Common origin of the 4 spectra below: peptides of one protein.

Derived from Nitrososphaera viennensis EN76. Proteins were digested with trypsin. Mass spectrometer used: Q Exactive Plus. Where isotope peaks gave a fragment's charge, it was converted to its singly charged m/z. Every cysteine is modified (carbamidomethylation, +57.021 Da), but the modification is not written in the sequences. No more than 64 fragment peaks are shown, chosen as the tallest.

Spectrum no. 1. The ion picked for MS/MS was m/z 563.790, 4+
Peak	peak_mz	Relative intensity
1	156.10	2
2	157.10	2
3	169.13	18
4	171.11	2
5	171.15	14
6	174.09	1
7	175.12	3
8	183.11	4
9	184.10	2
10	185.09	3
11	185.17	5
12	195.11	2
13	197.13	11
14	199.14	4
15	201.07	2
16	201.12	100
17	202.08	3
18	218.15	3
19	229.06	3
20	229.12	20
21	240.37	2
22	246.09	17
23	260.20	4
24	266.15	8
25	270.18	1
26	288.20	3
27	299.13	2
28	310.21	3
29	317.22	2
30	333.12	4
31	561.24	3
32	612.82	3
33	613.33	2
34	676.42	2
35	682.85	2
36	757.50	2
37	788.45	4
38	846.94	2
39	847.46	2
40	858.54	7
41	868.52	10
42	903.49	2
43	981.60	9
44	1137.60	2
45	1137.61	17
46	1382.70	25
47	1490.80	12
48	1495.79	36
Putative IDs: {"DIMNSPVISASPHDTVRDVAK": "99%"}
Assignments: 201.12 a2+ | 1495.79 y14+ | 1382.70 y13+ | 229.12 b2+ | 169.13 internal-PV-CO | 246.09 internal-MN | 197.13 internal-PV | 333.12 internal-MNS | 788.45 y7+ | 202.08 internal-NS | 561.24 b5+ | 612.82 y11++ | 310.21 internal-PVI | 218.15 y2+ | 185.09 internal-SP | 171.11 internal-VA | 1137.60 y10+ | 682.85 y13-H2O++ | 903.49 y8+ | 317.22 y3+ | 299.13 internal-NSP | 157.10 internal-SP-CO | 174.09 internal-NS-CO

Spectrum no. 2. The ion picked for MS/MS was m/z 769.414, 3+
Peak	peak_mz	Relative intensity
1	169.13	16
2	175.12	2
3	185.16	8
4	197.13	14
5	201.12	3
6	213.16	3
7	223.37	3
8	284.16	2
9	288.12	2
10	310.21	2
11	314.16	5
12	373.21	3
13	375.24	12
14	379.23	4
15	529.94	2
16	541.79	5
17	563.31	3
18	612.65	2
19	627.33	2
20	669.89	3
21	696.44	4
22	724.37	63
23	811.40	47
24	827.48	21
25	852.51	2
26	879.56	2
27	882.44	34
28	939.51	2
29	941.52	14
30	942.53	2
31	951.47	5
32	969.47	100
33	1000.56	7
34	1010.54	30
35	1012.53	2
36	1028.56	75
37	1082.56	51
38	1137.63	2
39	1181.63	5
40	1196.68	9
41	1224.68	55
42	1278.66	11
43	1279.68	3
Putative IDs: {"VIVRDIMNSPVISASPHDTVR": "99%"}
Assignments: 969.47 y9+ | 1028.56 b9+ | 724.37 y6+ | 1224.68 b11+ | 1082.56 y10+ | 811.40 y7+ | 882.44 y8+ | 1010.54 b9-H2O+ | 827.48 b7+ | 169.13 internal-PV-CO | 197.13 internal-PV | 941.52 b8+ | 375.24 y3+ | 1278.66 y12+ | 1196.68 a11+ | 185.16 a2+ | 1000.56 a9+ | 541.79 y10++ | 314.16 y5++ | 1181.63 y11+ | 951.47 y9-H2O+ | 696.44 b6+ | 213.16 b2+ | 563.31 b10++ | 201.12 internal-IS | 175.12 y1+ | 627.33 y5+ | 284.16 internal-SPV | 310.21 internal-PVI

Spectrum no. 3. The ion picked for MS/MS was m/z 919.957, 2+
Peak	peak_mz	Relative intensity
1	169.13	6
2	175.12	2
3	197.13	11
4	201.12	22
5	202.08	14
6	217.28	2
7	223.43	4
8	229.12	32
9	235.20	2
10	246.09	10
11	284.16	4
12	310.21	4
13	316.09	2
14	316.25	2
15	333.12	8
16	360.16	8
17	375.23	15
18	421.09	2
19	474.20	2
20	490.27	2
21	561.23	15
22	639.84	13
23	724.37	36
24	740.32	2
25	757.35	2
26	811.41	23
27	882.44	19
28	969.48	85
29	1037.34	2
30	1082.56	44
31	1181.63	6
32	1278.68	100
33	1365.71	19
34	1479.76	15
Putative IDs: {"DIMNSPVISASPHDTVR": "99%"}
Assignments: 1278.68 y12+ | 969.48 y9+ | 1082.56 y10+ | 724.37 y6+ | 229.12 b2+ | 811.41 y7+ | 201.12 a2+ | 882.44 y8+ | 1365.71 y13+ | 375.23 y3+ | 1479.76 y14+ | 561.23 b5+ | 202.08 internal-NS | 639.84 y12++ | 197.13 internal-PV | 246.09 internal-MN | 360.16 b3+ | 333.12 internal-MNS | 1181.63 y11+ | 169.13 internal-PV-CO | 284.16 internal-SPV | 310.21 internal-PVI | 740.32 b7-NH3+ | 490.27 y4+ | 175.12 y1+ | 474.20 b4+ | 757.35 b7+

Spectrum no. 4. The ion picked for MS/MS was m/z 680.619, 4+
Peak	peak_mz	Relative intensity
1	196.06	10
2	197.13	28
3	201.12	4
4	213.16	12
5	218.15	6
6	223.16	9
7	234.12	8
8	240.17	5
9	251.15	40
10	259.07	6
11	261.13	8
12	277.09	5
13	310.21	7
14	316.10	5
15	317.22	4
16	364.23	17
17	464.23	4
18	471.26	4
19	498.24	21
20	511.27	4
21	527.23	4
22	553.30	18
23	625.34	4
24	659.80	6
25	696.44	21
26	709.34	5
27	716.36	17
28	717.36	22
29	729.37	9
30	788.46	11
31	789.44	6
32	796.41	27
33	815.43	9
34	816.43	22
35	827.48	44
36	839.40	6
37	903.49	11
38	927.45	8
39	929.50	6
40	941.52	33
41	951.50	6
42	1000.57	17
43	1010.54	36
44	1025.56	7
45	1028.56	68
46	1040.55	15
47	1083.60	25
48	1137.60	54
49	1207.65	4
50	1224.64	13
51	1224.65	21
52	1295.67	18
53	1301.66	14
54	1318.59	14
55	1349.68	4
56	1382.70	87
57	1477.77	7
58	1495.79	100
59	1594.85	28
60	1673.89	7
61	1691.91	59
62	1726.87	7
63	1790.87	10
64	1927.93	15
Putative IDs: {"VIVRDIMNSPVISASPHDTVRDVAK": "99%"}
Assignments: 1495.79 y14+ | 1382.70 y13+ | 1028.56 b9+ | 1691.91 y16+ | 1137.60 y10+ | 827.48 b7+ | 1010.54 b9-H2O+ | 941.52 b8+ | 197.13 internal-PV | 1594.85 y15+ | 696.44 b6+ | 1295.67 y12+ | 1000.57 a9+ | 1040.55 y9+ | 1224.64 y11+ | 213.16 b2+ | 788.46 y7+ | 903.49 y8+ | 1477.77 y14-H2O+ | 310.21 internal-PVI | 1673.89 y16-H2O+ | 218.15 y2+ | 201.12 y2-NH3+ | 1207.65 b11-NH3+ | 471.26 b8++ | 317.22 y3+

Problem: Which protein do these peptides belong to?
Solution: Putative signal-transduction protein (NVIE_022870, A0A060HTX1).

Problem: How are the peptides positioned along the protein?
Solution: VIVRDIMNSPVISASPHDTVR (20-40), VIVRDIMNSPVISASPHDTVRDVAK (20-44), DIMNSPVISASPHDTVR (24-40), DIMNSPVISASPHDTVRDVAK (24-44).

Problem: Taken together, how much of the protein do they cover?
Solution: Of the 201 residues in the protein, the peptides cover 25, or 12%.